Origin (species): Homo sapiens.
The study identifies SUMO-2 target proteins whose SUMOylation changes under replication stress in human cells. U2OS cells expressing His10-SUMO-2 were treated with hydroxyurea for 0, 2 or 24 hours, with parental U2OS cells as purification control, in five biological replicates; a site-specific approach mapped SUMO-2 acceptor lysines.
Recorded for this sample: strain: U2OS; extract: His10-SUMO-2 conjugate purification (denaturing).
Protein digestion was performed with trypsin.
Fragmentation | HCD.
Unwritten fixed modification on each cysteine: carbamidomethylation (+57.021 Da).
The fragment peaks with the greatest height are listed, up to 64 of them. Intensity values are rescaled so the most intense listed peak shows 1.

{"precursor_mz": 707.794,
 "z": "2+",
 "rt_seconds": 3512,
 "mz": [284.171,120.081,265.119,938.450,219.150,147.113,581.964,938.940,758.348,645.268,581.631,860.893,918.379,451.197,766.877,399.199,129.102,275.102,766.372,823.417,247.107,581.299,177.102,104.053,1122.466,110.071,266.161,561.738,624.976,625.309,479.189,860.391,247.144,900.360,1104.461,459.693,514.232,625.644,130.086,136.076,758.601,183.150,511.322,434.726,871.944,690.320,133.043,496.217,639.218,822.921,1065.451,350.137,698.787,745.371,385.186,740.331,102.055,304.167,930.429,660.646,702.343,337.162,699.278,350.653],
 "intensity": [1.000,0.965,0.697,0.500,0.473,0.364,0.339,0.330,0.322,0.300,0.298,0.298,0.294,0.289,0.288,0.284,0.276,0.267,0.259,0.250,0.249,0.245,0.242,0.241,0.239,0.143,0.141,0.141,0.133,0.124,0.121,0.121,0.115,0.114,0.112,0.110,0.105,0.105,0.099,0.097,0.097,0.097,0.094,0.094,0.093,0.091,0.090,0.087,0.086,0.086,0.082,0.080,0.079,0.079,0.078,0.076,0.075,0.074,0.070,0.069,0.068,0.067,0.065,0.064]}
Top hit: EYGFCIMDN(+0.98)HK
Estimated confidence: almost certain
Modifications: deamidation on N9 | Formula: C61H87N15O20S2 | Matched intensity: 55% | Bond coverage: 9 of 10 | Protein: DNA topoisomerase 1 (TOP1, P11387) | Species: Homo sapiens | Observed mass: 1413.573 Da
Fragment matches:
102.055 a(1)+
104.053 imm M
110.071 imm H
120.081 imm F
129.102 y(1)-H2O+
130.086 y(1)-NH3+
133.043 imm C(cam)
136.076 imm Y
147.113 y(1)+
265.119 a(2)+
266.161 y(2)-H2O+
275.102 b(2)-H2O+
284.171 y(2)+
350.137 b(3)+
399.199 y(3)+
459.693 y(7)++
479.189 b(4)-H2O+
496.217 y(4)-H2O+
514.232 y(4)+
561.738 y(9)++
639.218 b(5)-H2O+
645.268 y(5)+
698.787 p-H2O++
699.278 p-NH3++
740.331 y(6)-H2O+
758.348 y(6)+
900.360 y(7)-H2O+
918.379 y(7)+
1065.451 y(8)+
1104.461 y(9)-H2O+
1122.466 y(9)+